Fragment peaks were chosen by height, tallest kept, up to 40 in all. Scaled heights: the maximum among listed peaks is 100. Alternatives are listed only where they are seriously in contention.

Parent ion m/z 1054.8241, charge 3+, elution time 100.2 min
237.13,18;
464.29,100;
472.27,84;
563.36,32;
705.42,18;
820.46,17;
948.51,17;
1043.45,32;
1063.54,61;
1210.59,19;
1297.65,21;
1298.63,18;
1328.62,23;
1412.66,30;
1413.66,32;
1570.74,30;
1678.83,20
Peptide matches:
* SPHSLYDENLATYTSADSFDQDAAVGFIK (fairly confident)
Precursor error: +1.2 ppm; Cleavages seen: 12 of 28; Protein match: Argininosuccinate synthase (argG, Q8CWZ0); Precursor neutral mass: 3161.450 Da
Annotated peaks: y4 (464.29), y5 (563.36), y7 (705.42), y8 (820.46), y9 (948.51), y10 (1063.54), y11 (1210.59), y12 (1297.65), y13 (1412.66), y15 (1570.74), b9 (1043.45), b12 (1328.62), y13 isotope (1413.66)

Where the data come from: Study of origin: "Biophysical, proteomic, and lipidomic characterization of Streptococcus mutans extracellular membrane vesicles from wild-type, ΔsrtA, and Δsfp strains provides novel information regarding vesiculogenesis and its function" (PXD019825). The sample was prepared from Streptococcus mutans serotype C. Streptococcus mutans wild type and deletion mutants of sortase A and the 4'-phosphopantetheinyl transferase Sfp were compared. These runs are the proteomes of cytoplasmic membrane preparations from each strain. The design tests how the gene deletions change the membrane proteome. Proteins were subjected to digestion with trypsin. Instrument of acquisition: Q Exactive HF.